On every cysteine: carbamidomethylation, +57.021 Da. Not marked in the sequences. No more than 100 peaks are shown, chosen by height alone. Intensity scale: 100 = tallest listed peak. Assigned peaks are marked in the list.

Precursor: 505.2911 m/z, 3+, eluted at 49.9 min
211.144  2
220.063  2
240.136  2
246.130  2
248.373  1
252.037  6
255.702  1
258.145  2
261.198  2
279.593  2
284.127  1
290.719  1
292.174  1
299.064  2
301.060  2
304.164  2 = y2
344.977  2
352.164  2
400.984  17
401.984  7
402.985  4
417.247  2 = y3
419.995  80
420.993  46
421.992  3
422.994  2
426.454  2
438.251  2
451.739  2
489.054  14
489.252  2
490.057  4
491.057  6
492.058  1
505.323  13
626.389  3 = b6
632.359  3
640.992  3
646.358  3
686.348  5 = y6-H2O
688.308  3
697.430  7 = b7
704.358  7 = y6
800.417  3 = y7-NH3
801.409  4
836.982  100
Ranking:
#1 KLVIDGALGTELER, 90%
Modified residues: none; Bond coverage: 5 of 13; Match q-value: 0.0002; Species: Candida albicans; Neutral mass: 1512.851 Da

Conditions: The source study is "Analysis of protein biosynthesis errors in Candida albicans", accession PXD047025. Sample species: Candida albicans. Protease used: trypsin. The instrument was Q Exactive.